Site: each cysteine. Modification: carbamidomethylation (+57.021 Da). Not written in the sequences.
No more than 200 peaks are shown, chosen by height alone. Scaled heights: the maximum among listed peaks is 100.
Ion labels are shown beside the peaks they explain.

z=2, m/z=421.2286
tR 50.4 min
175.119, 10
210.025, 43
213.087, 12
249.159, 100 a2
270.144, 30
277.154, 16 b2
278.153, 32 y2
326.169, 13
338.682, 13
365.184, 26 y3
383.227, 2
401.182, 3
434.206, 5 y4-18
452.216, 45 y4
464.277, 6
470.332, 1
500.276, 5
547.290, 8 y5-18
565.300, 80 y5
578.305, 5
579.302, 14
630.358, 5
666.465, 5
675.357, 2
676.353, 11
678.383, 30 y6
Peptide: YLLSSMK
Probability: 99%
Formula: C38H64N8O11S
Theoretical neutral mass: 840.4415 Da
Intensity explained: 66%
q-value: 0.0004

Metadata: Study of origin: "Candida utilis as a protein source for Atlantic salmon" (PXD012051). Source organism: Salmo salar. Recorded for this sample: material: blood plasma. Protease for the digest: trypsin. The instrument used was Q Exactive.